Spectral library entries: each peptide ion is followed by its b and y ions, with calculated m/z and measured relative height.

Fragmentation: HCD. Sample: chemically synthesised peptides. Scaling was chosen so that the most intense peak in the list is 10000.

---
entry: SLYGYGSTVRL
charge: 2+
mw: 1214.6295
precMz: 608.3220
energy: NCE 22
MZ: [132.102, 201.123, 288.203, 364.187, 387.271, 398.222, 421.208, 488.319, 508.264, 542.775, 564.806, 575.351, 584.271, 632.373, 641.293, 728.325, 795.436, 852.457, 1015.521]
intensity: [100, 3799, 600, 1700, 300, 300, 1500, 500, 10000, 1100, 300, 1000, 1000, 6001, 200, 200, 2600, 6802, 5601]
assignment: ["y1", "b2", "y2", "b3", "y3", "y7^2", "b4", "y4", "y9^2", "b10^2", "y10^2", "y5", "b5", "y6", "b6", "b7", "y7", "y8", "y9"]

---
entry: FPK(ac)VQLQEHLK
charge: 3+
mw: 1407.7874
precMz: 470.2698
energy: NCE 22
MZ: [147.113, 245.128, 260.197, 321.684, 327.682, 378.226, 384.224, 397.256, 415.234, 442.255, 448.253, 497.788, 514.302, 526.298, 575.306, 582.840, 631.367, 642.361, 654.357, 755.445, 767.441]
intensity: [1300, 800, 800, 2900, 600, 900, 1300, 1000, 1000, 1400, 700, 300, 2700, 3601, 2100, 3999, 10000, 5601, 4199, 1500, 2200]
assignment: ["y1", "b2", "y2", "b5^2", "y5^2", "b6^2", "y6^2", "y3", "b3", "b7^2", "y7^2", "y8^2", "b4", "y4", "b9^2", "y9^2", "y10^2", "b5", "y5", "b6", "y6"]

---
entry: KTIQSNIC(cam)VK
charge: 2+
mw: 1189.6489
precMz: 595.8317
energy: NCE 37
MZ: [147.113, 230.150, 246.181, 343.234, 393.229, 406.212, 471.293, 519.296, 558.325, 633.339, 672.367, 720.371, 785.452, 848.429, 945.482, 961.514, 1044.551, 1062.561]
intensity: [5501, 2251, 3251, 1000, 250, 10000, 500, 2500, 250, 2001, 2251, 7002, 2750, 4502, 1250, 5000, 750, 4502]
assignment: ["y1", "b2", "y2", "b3", "b7^2", "y3", "b4", "y4", "b5", "y5", "b6", "y6", "b7", "y7", "b8", "y8", "b9", "y9"]

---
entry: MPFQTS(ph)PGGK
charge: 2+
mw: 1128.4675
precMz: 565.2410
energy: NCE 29
MZ: [147.113, 204.134, 229.101, 261.156, 358.208, 376.169, 451.194, 499.721, 504.228, 626.255, 754.313, 901.382, 998.434]
intensity: [1300, 400, 800, 300, 5801, 1801, 600, 10000, 700, 2000, 800, 4099, 3301]
assignment: ["y1", "y2", "b2", "y3", "y4", "b3", "y8^2", "y9^2", "b4", "y6", "y7", "y8", "y9"]

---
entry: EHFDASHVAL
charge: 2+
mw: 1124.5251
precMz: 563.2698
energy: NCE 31
MZ: [132.102, 203.139, 267.109, 412.670, 414.177, 439.266, 462.204, 497.723, 498.749, 529.204, 600.241, 687.273, 712.362, 824.332, 859.431]
intensity: [800, 1300, 6602, 10000, 1400, 400, 2300, 1300, 900, 400, 500, 3501, 900, 2400, 2100]
assignment: ["y1", "y2", "b2", "b7^2", "b3", "y4", "b8^2", "b9^2", "y9^2", "b4", "b5", "b6", "y7", "b7", "y8"]

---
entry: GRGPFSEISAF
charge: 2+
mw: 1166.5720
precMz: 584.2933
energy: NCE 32
MZ: [166.086, 214.130, 237.123, 271.151, 301.656, 324.155, 366.177, 422.719, 466.235, 501.754, 515.273, 602.305, 731.347, 800.383, 844.431, 931.463, 1002.500]
intensity: [7500, 200, 3201, 100, 100, 400, 700, 300, 900, 200, 1200, 1300, 10000, 1899, 3899, 4299, 3601]
assignment: ["y1", "b2", "y2", "b3", "b6^2", "y3", "b7^2", "b8^2", "b9^2", "b10^2", "b5", "b6", "b7", "y7", "b8", "b9", "b10"]

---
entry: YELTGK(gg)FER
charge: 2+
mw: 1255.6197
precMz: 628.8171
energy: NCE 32
MZ: [175.119, 293.113, 304.162, 347.188, 375.698, 406.197, 426.222, 451.230, 482.764, 507.245, 547.285, 693.368, 750.389, 806.404, 851.437, 964.521, 1093.564]
intensity: [1000, 8101, 500, 200, 300, 600, 900, 1300, 1000, 200, 100, 900, 6602, 100, 10000, 10000, 1899]
assignment: ["y1", "b2", "y2", "y4^2", "y5^2", "b3", "y6^2", "y3", "y7^2", "b4", "y8^2", "y4", "y5", "b6", "y6", "y7", "y8"]

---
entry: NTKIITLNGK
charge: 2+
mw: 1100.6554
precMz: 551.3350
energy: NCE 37
MZ: [147.113, 204.134, 216.098, 318.177, 344.193, 431.261, 443.790, 457.277, 494.314, 532.309, 570.361, 645.393, 671.409, 758.477, 784.493, 886.572, 987.620]
intensity: [3501, 5400, 2700, 6099, 1700, 3101, 1700, 3101, 600, 6602, 700, 10000, 700, 7598, 300, 2700, 300]
assignment: ["y1", "y2", "b2", "y3", "b3", "y4", "y8^2", "b4", "y9^2", "y5", "b5", "y6", "b6", "y7", "b7", "y8", "y9"]

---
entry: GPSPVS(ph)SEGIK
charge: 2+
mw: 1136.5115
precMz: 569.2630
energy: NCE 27
MZ: [147.113, 155.081, 242.114, 260.197, 317.218, 438.235, 446.261, 448.710, 492.226, 700.291, 799.360, 896.412, 983.445]
intensity: [1600, 3799, 6602, 200, 400, 600, 600, 7798, 1400, 1801, 1000, 10000, 3701]
assignment: ["y1", "b2", "b3", "y2", "y3", "b5", "y4", "y8^2", "y9^2", "y6", "y7", "y8", "y9"]